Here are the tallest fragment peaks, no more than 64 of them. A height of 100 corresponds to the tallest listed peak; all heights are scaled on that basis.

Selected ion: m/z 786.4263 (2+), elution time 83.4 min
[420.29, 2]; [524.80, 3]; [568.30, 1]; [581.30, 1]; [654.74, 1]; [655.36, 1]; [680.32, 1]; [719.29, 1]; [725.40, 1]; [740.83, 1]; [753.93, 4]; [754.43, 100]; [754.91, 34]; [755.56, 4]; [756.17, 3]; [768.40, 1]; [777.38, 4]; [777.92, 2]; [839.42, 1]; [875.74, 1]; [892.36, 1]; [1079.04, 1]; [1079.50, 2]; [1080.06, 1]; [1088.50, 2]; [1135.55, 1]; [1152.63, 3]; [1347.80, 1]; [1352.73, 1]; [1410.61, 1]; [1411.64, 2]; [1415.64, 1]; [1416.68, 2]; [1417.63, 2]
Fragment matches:
| m/z | ion |
|---|---|
| 1152.63 | y9 |
| 777.38 | precursor-H2O 2+ |
Putative IDs:
- [+304.2071]-DLM[+15.9949]VLNEVYR | fairly confident, 90%
Mods: a TMTpro tag on the N-terminus and oxidation on M3
Calculated mass: 1570.8350 Da
Precursor mass error: +2.0 ppm
Explained intensity: 4%
Protein: Aminopeptidase (ANPEP, F6VKN1)
Residues: 432-441
Order not fixed by the main ion series: L2-R10

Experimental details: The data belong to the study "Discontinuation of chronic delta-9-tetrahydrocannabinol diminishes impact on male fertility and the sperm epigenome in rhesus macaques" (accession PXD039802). Taxon: Macaca mulatta. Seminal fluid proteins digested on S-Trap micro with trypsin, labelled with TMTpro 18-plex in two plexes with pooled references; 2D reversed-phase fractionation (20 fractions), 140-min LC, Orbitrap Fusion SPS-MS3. Recorded for this sample: run type: fraction series; material: seminal fluid; mixed conditions: pre-THC, moderate THC, heavy THC and post-discontinuation samples plus pooled reference. The protease here was trypsin. The measurements were made on Orbitrap Fusion. Fragment tolerance: 0.5 m/z.